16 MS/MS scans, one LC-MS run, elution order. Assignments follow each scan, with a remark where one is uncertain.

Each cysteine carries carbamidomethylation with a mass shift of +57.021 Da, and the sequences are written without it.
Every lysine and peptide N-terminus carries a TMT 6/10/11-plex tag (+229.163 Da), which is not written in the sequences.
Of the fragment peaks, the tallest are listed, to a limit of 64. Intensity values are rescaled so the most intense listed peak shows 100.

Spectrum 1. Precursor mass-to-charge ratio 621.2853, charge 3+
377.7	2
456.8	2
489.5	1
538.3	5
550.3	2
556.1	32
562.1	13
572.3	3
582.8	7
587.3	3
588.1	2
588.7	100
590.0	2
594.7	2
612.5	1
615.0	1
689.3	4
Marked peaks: {"588.7": "p-H3PO4+++", "538.3": "y10-H3PO4++", "689.3": "b5", "587.3": "y10++"}
Call: AHGGHPGS(ph)PRGSLS(ph)R (low) / AHGGHPGS(ph)PRGS(ph)LSR (low) / AHGGHPGSPRGS(ph)LS(ph)R (very low)
Source protein: Proline-rich transmembrane protein 2 (Prrt2, E9PUL5)
Residues: 237-251
Observed mass: 1860.834 Da

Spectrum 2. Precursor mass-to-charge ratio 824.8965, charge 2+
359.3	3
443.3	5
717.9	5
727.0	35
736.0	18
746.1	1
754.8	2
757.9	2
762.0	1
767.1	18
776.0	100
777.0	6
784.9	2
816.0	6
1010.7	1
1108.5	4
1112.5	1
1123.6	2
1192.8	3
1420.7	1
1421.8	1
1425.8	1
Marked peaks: {"776.0": "p-H3PO4++", "816.0": "p-H2O++", "443.3": "b3-H3PO4", "1108.5": "y7", "1192.8": "b7-H3PO4", "359.3": "y3", "1123.6": "b6", "1010.7": "y7-H3PO4"}
Call: GSS(ph)PKQS(ph)PSR (medium) / GS(ph)SPKQS(ph)PSR (very low)
Source protein: Catenin delta-2 (Ctnnd2, O35927)
Residues: 294-303
Observed mass: 1647.778 Da

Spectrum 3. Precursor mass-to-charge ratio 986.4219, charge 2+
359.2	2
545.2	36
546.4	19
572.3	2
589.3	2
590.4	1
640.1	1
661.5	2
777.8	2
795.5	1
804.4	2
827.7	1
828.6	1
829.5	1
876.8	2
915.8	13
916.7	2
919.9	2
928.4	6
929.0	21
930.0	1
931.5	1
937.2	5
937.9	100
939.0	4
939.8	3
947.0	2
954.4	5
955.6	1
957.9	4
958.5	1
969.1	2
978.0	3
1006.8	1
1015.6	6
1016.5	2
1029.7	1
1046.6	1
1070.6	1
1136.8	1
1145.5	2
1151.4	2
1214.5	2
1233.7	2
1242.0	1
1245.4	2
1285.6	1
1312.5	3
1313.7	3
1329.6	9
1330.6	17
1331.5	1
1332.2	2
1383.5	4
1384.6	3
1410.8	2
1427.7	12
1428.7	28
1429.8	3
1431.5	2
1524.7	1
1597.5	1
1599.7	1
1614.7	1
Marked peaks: {"545.2": "b3", "1330.6": "y12", "1427.7": "y13", "1329.6": "y13-H3PO4", "1383.5": "b11", "1384.6": "b11 isotope", "1214.5": "b10-H3PO4", "1285.6": "b11-H3PO4", "1331.5": "y12 isotope"}
Call: EADPGETSS(ph)EAPSETR (medium) / EADPGETS(ph)SEAPSETR (very low) / EADPGET(ph)SSEAPSETR (very low)
Observed mass: 1970.829 Da

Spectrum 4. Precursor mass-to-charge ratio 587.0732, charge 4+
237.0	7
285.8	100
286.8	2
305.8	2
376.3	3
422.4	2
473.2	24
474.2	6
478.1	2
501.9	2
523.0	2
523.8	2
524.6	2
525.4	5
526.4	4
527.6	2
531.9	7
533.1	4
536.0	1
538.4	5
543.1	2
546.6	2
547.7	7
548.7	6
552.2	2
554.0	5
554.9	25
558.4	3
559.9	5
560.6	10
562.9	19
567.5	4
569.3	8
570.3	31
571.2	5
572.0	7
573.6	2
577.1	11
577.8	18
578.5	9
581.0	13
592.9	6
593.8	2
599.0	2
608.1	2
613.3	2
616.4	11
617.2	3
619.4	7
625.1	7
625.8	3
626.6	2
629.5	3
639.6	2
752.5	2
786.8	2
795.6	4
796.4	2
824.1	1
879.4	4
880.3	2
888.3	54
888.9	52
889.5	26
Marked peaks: {"285.8": "y3++", "888.9": "b13++", "570.3": "y3", "473.2": "y2", "562.9": "p-H3PO4++++", "577.1": "b7-H3PO4++ or y12+++", "616.4": "b4", "474.2": "y2 isotope", "571.2": "y3 isotope", "376.3": "y1", "617.2": "b4 isotope", "625.8": "b8-H3PO4++"}
Call: TTPSPKT(ph)PPGSGEPPK (medium) / TTPS(ph)PKTPPGSGEPPK (very low) / TT(ph)PSPKTPPGSGEPPK (very low)
Source protein: Microtubule-associated protein tau (Mapt, P10637)
Residues: 467-482
Observed mass: 2344.264 Da

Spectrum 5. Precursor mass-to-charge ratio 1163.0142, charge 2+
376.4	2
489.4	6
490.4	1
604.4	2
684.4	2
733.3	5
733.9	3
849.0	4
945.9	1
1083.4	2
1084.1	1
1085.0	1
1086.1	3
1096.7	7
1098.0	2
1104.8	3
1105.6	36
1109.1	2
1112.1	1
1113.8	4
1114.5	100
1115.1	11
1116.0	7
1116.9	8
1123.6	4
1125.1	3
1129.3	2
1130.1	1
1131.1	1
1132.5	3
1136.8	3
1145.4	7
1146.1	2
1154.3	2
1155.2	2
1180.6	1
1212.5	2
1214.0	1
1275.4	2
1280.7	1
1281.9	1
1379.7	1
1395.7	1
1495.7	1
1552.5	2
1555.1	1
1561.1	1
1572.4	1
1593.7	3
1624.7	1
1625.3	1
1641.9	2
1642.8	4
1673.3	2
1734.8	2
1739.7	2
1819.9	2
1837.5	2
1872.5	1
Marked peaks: {"1114.5": "p-H3PO4++", "489.4": "y2", "733.3": "y4", "376.4": "y1", "684.4": "b4", "490.4": "y2 isotope", "1379.7": "b11-H3PO4"}
Call: GS(ph)TESCNTTTEDEDLK (low) / GST(ph)ESCNTTTEDEDLK (very low)
Source protein: Calcium/calmodulin-dependent protein kinase type II subunit gamma (Camk2g, Q923T9)
Residues: 380-395
Observed mass: 2324.014 Da

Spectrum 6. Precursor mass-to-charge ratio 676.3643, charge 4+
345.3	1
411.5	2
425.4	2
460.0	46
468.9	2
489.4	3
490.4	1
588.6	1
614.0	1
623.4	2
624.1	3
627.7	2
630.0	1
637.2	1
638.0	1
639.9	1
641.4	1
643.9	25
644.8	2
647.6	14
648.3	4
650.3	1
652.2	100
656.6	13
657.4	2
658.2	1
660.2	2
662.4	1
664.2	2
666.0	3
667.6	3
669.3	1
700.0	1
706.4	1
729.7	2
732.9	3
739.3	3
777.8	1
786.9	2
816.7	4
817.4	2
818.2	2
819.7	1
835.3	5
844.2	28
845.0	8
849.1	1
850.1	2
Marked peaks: {"652.2": "p-H3PO4++++", "460.0": "b4-H3PO4++", "844.2": "y13++", "489.4": "y2", "729.7": "b8++", "490.4": "y2 isotope"}
Call: DKFS(ph)PTQDRPESSTVLK (very low) / DKFSPTQDRPES(ph)STVLK (very low) / DKFSPTQDRPESS(ph)TVLK (very low) / DKFSPTQDRPESST(ph)VLK (very low)
Source protein: Serine/arginine repetitive matrix protein 2 (Srrm2, Q8BTI8)
Residues: 1148-1164
Observed mass: 2701.428 Da

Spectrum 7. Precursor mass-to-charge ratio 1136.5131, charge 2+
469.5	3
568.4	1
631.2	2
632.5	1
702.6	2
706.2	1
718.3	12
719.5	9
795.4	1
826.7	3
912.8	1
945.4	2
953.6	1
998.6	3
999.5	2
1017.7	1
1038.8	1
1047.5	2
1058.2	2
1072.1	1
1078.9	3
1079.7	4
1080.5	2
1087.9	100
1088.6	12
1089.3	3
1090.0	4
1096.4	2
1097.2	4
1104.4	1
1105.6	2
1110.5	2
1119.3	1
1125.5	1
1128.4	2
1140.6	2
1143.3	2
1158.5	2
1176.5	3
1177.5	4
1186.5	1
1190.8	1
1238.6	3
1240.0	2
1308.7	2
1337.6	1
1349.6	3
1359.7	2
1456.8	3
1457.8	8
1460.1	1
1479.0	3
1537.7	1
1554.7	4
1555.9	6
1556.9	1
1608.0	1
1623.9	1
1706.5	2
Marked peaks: {"1087.9": "p-H3PO4++", "718.3": "y7", "1554.7": "b12", "998.6": "b8-H3PO4", "1176.5": "y11", "469.5": "b3-H3PO4", "1456.8": "b12-H3PO4", "1158.5": "y11-H2O", "999.5": "b8-H3PO4 isotope", "1096.4": "b8", "568.4": "b4-H3PO4"}
Call: VAS(ph)VEEGDETLDSPGSQSR (fairly high)
Source protein: 1-phosphatidylinositol 4,5-bisphosphate phosphodiesterase eta-2 (Plch2, A2AP18)
Residues: 674-692
Observed mass: 2271.012 Da

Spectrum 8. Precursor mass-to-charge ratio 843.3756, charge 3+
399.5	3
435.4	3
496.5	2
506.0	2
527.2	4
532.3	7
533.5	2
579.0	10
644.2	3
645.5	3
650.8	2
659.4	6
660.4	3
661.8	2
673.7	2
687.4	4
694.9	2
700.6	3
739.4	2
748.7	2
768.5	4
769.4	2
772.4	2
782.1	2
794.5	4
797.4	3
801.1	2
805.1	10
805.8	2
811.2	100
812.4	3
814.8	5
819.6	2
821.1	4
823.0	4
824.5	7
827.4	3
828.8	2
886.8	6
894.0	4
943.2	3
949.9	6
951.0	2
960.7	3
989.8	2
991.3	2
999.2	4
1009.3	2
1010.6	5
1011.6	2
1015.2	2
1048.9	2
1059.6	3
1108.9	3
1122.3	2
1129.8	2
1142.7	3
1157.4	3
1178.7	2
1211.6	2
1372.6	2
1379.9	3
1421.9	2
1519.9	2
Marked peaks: {"579.0": "y9++", "532.3": "y4", "949.9": "b15-H3PO4++", "659.4": "b4-H3PO4", "644.2": "b3", "797.4": "y6", "435.4": "y3"}
Call: CS(ph)SIGVQDSEFPDHQPYPR (low) / CSS(ph)IGVQDSEFPDHQPYPR (low)
Source protein: Disks large-associated protein 2 (Dlgap2, Q8BJ42)
Residues: 718-736
Observed mass: 2527.105 Da

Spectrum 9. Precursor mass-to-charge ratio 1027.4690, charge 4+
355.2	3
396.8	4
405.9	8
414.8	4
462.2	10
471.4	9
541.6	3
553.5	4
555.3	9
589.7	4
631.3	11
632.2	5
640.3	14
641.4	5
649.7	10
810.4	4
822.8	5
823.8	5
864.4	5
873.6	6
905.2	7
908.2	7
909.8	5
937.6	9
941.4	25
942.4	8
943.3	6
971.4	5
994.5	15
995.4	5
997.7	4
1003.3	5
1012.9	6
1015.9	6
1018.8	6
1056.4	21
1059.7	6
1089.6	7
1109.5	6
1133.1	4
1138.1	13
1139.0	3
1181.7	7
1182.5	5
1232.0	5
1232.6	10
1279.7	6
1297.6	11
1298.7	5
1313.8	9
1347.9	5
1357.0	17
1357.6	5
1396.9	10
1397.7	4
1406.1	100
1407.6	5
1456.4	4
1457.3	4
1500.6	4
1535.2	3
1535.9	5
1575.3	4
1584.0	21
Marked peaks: {"1406.1": "y26++", "941.4": "b7", "1056.4": "y30+++", "1584.0": "y30++", "1357.0": "y25++ or y26-H3PO4++", "640.3": "b4", "1138.1": "y21++", "1297.6": "b11", "1396.9": "y26-H2O++ or y26-NH3++", "462.2": "b7-H2O++", "649.7": "b11++", "937.6": "y26+++", "555.3": "b9++", "1313.8": "y24++", "471.4": "b7++", "942.4": "b7 isotope", "1181.7": "y22++", "1279.7": "b11-H2O", "1298.7": "b11 isotope", "823.8": "y15-H3PO4++", "1232.0": "y23++", "641.4": "b4 isotope", "971.4": "y8", "414.8": "b6++", "810.4": "b6-H2O"}
Call: GEHSSTLPASTPSYTSGTSPTSLSSLEEDSDSS(ph)PSRR (low) / GEHSSTLPASTPSYTSGTSPTSLSSLEEDSDSSPS(ph)RR (very low) / GEHSSTLPASTPSYTSGTSPTSLSSLEEDSDS(ph)SPSRR (very low) / GEHSSTLPASTPSYTSGTSPTSLSSLEEDS(ph)DSSPSRR (very low)
Source protein: Protein bassoon (Bsn, O88737)
Residues: 987-1023
Observed mass: 4105.847 Da

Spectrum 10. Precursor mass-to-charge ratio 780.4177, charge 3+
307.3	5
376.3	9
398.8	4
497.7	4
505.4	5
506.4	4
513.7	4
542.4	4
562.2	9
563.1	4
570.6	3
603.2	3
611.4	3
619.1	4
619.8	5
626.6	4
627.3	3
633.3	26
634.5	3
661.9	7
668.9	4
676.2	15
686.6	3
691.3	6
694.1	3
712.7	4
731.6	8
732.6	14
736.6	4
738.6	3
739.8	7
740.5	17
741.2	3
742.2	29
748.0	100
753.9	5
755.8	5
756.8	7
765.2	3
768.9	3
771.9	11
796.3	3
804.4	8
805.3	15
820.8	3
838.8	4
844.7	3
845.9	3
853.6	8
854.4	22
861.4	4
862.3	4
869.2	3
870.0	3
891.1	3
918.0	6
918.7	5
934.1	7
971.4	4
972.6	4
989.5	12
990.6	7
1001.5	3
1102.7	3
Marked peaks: {"748.0": "p-H3PO4+++", "633.3": "y3", "854.4": "b13++", "805.3": "b13-H3PO4++", "676.2": "b10++", "732.6": "y4", "989.5": "y6", "376.3": "y1", "562.2": "b8++", "990.6": "y6 isotope", "505.4": "y2", "307.3": "b4-H3PO4++", "542.4": "b3-H3PO4", "861.4": "y5", "570.6": "b9-H3PO4++", "1102.7": "y7", "869.2": "b14-H3PO4++"}
Call: RSS(ph)AIGIENIQEVQEK (low) / RS(ph)SAIGIENIQEVQEK (low)
Source protein: Rap1 GTPase-activating protein 1 (Rap1gap, A2ALS5)
Residues: 497-512
Observed mass: 2338.231 Da

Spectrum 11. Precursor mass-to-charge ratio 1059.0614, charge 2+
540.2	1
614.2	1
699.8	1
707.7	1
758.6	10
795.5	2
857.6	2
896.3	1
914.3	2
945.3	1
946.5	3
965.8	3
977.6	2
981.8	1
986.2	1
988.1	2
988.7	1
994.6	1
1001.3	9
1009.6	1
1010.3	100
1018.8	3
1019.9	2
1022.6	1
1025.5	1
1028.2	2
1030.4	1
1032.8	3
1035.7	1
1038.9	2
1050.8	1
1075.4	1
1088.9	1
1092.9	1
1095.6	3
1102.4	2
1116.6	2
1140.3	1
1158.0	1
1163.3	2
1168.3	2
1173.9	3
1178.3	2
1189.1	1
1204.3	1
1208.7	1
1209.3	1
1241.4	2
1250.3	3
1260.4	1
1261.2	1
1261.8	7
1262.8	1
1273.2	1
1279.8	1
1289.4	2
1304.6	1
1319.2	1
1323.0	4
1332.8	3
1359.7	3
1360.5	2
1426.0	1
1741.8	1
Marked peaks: {"1010.3": "p-H3PO4++", "758.6": "y6", "1261.8": "b10-H3PO4", "1323.0": "y11", "1359.7": "b10", "795.5": "b5", "1262.8": "b10-H3PO4 isotope"}
Call: IGS(ph)LDNITHVPGGGNK (fairly high)
Source protein: Microtubule-associated protein tau (Mapt, P10637)
Residues: 646-661
Observed mass: 2116.108 Da

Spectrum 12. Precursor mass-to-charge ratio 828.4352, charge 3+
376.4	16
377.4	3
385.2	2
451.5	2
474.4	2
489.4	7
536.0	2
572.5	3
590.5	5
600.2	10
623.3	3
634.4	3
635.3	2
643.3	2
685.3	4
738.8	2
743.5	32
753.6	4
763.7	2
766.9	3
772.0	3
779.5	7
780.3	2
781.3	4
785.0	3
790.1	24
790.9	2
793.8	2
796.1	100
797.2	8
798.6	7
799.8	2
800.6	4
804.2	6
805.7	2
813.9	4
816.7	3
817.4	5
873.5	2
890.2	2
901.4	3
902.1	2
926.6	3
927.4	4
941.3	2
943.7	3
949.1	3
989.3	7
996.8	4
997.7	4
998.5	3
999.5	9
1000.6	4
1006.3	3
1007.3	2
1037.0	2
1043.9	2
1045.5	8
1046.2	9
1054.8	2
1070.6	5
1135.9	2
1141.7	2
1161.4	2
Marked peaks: {"796.1": "p-H3PO4+++", "376.4": "y1", "600.2": "b10++ or y9++", "999.5": "y7", "1045.5": "b19-H2O++", "489.4": "y2", "779.5": "y13++", "798.6": "b6", "590.5": "y3", "1070.6": "y8", "1000.6": "y7 isotope", "926.6": "b7", "377.4": "y1 isotope", "949.1": "b18-H3PO4++", "799.8": "b6 isotope", "451.5": "y7-H3PO4++", "1141.7": "b9"}
Call: AAAELLQSQGSQAGGS(ph)QTLK (fairly high) / AAAELLQSQGS(ph)QAGGSQTLK (very low)
Source protein: Septin-6 (Septin6, Q9R1T4)
Residues: 401-420
Observed mass: 2482.284 Da

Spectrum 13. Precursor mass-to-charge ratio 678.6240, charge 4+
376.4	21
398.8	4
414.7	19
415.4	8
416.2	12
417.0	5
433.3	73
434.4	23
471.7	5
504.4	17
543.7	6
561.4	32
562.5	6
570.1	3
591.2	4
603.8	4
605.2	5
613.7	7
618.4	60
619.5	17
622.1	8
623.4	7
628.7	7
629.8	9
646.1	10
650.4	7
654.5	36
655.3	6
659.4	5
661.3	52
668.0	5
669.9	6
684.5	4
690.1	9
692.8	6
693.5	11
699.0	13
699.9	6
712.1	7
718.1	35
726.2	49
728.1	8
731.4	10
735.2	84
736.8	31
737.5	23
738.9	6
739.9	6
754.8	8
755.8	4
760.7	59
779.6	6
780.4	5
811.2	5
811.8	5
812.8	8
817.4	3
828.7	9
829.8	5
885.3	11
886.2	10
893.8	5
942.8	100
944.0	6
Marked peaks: {"942.8": "b13++ or y8", "433.3": "y2", "618.4": "y5", "654.5": "p-H3PO4++++", "561.4": "y4", "434.4": "y2 isotope", "376.4": "y1", "414.7": "y7++", "619.5": "y5 isotope", "504.4": "y3", "885.3": "b12++", "731.4": "y6", "828.7": "y7", "650.4": "b8-H3PO4++", "562.5": "y4 isotope", "893.8": "b13-H3PO4++", "829.8": "y7 isotope"}
Call: KSQSVDIT(ph)APGFNPLGGAGK (low) / KSQS(ph)VDITAPGFNPLGGAGK (low) / KS(ph)QSVDITAPGFNPLGGAGK (very low)
Source protein: Oxidation resistance protein 1 (Oxr1, Q4KMM3)
Residues: 12-31
Observed mass: 2710.467 Da

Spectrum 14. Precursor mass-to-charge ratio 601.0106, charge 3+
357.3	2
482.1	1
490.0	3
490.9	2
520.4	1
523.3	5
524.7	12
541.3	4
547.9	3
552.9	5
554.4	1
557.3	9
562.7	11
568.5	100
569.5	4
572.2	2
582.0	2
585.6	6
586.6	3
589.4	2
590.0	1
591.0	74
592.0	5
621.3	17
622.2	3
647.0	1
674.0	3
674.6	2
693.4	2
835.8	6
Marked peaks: {"568.5": "p-H3PO4+++", "591.0": "b9++", "621.3": "y5", "523.3": "y5-H3PO4", "622.2": "y5 isotope", "674.0": "b11-H3PO4++", "582.0": "b9-H2O++"}
Call: IRPTGLLTVPS(ph)PQI (fairly high)
Source protein: TBC domain-containing protein kinase-like protein (Tbck, Q8BM85)
Residues: 880-893
Observed mass: 1800.010 Da

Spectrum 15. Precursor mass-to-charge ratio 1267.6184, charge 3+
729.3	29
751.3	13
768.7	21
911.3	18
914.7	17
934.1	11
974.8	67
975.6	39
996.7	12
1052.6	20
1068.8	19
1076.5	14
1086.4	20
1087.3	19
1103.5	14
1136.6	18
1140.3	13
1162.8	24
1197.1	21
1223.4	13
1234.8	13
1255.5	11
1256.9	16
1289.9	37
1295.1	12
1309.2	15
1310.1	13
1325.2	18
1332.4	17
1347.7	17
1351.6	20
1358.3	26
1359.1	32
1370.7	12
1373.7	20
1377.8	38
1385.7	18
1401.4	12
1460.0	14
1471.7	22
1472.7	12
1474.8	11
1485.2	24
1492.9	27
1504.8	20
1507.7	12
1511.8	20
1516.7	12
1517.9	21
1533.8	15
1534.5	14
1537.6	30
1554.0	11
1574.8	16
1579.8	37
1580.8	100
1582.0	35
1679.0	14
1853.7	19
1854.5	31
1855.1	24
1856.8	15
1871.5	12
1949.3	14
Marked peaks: {"974.8": "y19++", "1579.8": "y15", "729.3": "y7", "1492.9": "y14", "1358.3": "y26++", "1373.7": "b25-H3PO4++", "1853.7": "b15", "751.3": "b5", "1507.7": "b12-H2O"}
Call: SS(ph)PGLYTAPVQDSLQPTAVSPTYSSDISPVSPSR (medium) / S(ph)SPGLYTAPVQDSLQPTAVSPTYSSDISPVSPSR (very low)
Observed mass: 3799.833 Da

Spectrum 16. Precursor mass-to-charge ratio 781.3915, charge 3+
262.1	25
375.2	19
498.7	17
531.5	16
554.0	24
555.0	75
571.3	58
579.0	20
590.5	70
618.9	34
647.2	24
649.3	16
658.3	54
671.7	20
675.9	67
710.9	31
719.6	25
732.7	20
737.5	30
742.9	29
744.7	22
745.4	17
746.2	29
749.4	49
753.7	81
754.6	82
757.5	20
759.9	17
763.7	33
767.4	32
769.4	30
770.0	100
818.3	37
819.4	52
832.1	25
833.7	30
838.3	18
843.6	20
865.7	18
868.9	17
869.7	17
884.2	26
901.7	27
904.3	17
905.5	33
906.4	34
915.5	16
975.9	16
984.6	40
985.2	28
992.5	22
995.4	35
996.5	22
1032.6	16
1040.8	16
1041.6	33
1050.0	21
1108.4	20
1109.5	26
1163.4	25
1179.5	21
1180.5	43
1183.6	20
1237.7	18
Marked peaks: {"675.9": "b12++", "571.3": "y5", "658.3": "y6", "984.6": "b18++", "818.3": "y7", "995.4": "b7", "618.9": "b10++", "905.5": "y8", "985.2": "y19++", "901.7": "y18++", "1163.4": "y12", "719.6": "b13++", "262.1": "y2", "647.2": "b11++", "554.0": "y11++", "992.5": "y9", "996.5": "b7 isotope", "1179.5": "b9", "1108.4": "b8", "375.2": "y3"}
Call: SGS(ph)IVELLAGGGSSCSPVLSR (medium) / S(ph)GSIVELLAGGGSSCSPVLSR (very low)
Source protein: Huntingtin (Htt, P42859)
Residues: 396-416
Observed mass: 2341.153 Da

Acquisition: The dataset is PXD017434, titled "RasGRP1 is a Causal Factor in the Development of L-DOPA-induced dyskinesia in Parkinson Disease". Taxon: Mus musculus. Experimental condition: material: striatum; treatment: L-DOPA; extract: phosphopeptide enrichment (Fe-NTA). Peptides were generated by digestion with trypsin. Measured on Orbitrap Fusion (CID). MS2 resolution: low (0.5 m/z tolerance).